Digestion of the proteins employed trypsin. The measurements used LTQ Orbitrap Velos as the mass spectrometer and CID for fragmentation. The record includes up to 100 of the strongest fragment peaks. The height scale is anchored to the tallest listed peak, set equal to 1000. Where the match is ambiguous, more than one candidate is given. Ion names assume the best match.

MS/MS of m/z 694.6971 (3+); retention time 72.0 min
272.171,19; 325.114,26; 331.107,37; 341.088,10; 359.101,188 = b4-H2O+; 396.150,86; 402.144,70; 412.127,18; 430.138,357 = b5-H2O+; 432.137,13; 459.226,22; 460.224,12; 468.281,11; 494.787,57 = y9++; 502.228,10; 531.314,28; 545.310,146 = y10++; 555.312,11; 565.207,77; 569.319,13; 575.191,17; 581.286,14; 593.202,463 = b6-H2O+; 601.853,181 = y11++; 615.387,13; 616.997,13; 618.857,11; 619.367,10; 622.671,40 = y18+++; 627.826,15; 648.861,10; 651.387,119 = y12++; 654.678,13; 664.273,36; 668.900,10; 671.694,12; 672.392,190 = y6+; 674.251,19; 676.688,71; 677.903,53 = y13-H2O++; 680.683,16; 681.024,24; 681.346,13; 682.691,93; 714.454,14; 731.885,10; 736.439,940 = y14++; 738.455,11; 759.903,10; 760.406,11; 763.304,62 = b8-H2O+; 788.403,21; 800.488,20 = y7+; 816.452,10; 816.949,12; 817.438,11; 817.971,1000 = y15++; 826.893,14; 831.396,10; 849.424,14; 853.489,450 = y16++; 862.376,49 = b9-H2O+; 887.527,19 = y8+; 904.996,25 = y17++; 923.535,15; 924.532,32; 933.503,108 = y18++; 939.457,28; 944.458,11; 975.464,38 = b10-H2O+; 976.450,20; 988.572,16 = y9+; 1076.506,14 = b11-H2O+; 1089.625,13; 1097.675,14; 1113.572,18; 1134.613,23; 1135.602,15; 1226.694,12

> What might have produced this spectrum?
ESGCAYVAVLTTSKPSLVEK
Reliability: very strong